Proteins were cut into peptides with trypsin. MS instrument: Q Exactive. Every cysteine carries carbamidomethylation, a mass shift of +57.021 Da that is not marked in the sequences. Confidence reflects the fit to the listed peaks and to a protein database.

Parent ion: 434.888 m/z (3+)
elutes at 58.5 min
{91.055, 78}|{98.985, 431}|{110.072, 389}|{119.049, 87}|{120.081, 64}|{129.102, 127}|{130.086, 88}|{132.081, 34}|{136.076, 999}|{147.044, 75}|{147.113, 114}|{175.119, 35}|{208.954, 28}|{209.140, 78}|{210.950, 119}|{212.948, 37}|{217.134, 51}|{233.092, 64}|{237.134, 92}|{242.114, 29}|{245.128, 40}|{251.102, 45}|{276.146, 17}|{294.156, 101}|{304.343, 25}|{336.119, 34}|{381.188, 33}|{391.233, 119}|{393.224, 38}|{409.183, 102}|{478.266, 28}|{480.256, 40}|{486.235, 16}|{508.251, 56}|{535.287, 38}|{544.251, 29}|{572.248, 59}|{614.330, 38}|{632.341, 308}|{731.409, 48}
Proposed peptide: YDGVHVPGSPFK
Confidence in the match: secure, 99%
PTMs: none
Formula: C61H87N15O17
Calculated monoisotopic mass: 1301.6404 Da
Share of listed intensity explained: 73%
Cleavages seen: 7 of 11
Measured neutral mass: 1301.642 Da
Order not shown by the fragments: Y1-G3, V4-H5, P10-F11
Peak labels:
110.072,Imm-H
120.081,Imm-F
129.102,y1-H2O
130.086,y1-NH3
136.076,Imm-Y
147.113,y1
209.140,internal VH-CO
217.134,internal PF-CO
237.134,internal VH
242.114,internal PGS
245.128,internal PF
251.102,a2
294.156,internal GVH
336.119,b3
391.233,y3
393.224,internal GVHV
409.183,internal DGVH
478.266,y4
486.235,internal PGSPF
535.287,y5
544.251,a5
572.248,b5
614.330,y6-H2O
632.341,y6
731.409,y7